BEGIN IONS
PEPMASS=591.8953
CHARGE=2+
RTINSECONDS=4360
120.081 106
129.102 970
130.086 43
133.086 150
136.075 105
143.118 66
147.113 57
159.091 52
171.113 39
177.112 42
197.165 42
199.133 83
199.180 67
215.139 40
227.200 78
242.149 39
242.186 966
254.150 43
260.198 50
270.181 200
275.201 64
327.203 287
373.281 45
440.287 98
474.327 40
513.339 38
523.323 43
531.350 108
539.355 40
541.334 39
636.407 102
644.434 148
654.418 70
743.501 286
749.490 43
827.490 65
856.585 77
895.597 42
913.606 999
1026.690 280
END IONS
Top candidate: (cam)-VLGIVLGTLIK [0.80]
Observed mass: 1181.776 Da
Fragment assignments: 913.606 y9+, 129.102 a1+, 242.186 a2+, 327.203 b3+, 743.501 y7+, 1026.690 y10+, 270.181 b2+, 644.434 y6+, 531.350 y5+, 440.287 b4+, 856.585 y8+, 143.118 int(LG-CO), 147.113 y1+, 260.198 y2+, 373.281 y3+, 130.086 y1-NH3+, 895.597 y9-H2O+, 474.327 y4+, 215.139 int(TL), 539.355 b5+, 171.113 int(LG), 513.339 y5-H2O+

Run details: The origin of the sample is Drosophila melanogaster. The sample was digested using trypsin. Measured on Orbitrap Eclipse (HCD).